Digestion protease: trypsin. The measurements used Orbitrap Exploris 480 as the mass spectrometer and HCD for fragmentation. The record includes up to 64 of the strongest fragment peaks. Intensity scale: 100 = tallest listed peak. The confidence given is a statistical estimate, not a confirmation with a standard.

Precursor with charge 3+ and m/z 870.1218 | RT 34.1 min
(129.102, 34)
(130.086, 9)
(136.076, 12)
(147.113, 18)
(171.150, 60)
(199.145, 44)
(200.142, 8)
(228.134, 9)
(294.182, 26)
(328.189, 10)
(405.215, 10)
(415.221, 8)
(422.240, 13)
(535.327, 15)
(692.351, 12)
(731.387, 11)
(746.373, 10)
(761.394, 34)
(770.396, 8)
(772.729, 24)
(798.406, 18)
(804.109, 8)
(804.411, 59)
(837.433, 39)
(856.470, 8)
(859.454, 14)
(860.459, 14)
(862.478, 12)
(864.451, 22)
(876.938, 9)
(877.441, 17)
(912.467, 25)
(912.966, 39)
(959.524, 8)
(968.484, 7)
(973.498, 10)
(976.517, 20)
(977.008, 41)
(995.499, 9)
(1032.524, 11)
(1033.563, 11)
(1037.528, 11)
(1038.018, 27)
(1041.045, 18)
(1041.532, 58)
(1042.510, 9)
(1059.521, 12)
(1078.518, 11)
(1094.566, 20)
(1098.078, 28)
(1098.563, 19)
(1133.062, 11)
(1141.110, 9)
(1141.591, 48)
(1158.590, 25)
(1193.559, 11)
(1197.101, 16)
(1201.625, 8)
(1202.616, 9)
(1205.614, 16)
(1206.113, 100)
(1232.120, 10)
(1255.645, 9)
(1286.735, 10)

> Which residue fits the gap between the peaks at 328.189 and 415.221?
The residue mass of serine (S) is 87.032, which matches the gap of 87.032.

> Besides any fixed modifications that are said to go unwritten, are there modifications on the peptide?
No, there is none to report.

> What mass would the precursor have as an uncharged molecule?
2607.344 Da, found by subtracting 1.00728 from the m/z and multiplying the difference by 3.

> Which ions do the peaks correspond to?
a2 (171.15) | b2 (199.15) | y14++ isotope (912.97) | y1-H2O (129.10) | y2 (294.18) | y14++ (912.47) | p-NH3+++ (864.45) | y15++ (976.52) | y1 (147.11) | y16++ (1041.05) | y13++ isotope (877.44) | y19++ (1205.61) | y19-NH3++ (1197.10) | y4 (535.33) | y3 (422.24) | Y immonium (136.08) | y8-H2O (1059.52) | y16-NH3++ (1032.52) | b17++ (1037.53) | b3 (328.19) | y3-NH3 (405.22) | y1-NH3 (130.09) | y13++ (876.94) | y18++ (1141.11) | b4 (415.22) | b8 (856.47)

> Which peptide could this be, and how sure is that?
VVESLEKAYENIREFHEIQFK (very strong, 99%)

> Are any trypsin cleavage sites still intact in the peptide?
The number of missed sites is 2: after K7 and R13.